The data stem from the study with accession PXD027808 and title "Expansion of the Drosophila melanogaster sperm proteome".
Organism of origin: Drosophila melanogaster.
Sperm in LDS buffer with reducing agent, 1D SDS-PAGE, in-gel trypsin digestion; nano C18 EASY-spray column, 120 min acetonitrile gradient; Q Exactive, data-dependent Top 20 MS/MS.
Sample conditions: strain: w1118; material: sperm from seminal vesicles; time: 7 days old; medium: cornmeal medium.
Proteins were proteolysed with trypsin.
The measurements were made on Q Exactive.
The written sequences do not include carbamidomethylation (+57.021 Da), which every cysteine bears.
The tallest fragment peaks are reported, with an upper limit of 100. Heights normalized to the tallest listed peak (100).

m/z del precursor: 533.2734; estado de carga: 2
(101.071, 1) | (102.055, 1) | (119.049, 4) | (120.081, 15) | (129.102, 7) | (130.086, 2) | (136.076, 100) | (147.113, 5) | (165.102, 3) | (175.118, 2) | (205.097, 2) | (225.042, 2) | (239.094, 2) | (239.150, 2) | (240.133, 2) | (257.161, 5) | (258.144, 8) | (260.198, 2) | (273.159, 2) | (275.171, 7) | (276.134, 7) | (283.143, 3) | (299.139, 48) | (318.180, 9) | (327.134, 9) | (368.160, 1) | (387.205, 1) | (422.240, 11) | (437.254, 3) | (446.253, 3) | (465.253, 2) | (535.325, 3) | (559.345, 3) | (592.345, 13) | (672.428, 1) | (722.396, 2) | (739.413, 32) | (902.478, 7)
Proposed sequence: YYFGLFQK
Probability: 0.99
Could also be: none found
Bonds covered: 7 of 7; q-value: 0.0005; Residues whose order the peaks leave open: none
What each peak is:
m/z 101.071: imm(Q)
m/z 120.081: imm(F)
m/z 129.102: y1-H2O
m/z 130.086: y1-NH3
m/z 136.076: imm(Y)
m/z 147.113: y1
m/z 205.097: internal-FG
m/z 257.161: y2-H2O
m/z 258.144: y2-NH3
m/z 275.171: y2
m/z 276.134: internal-FQ
m/z 299.139: a2
m/z 318.180: internal-FGL
m/z 327.134: b2
m/z 368.160: internal-YFG
m/z 422.240: y3
m/z 465.253: internal-FGLF
m/z 535.325: y4
m/z 592.345: y5
m/z 739.413: y6
m/z 902.478: y7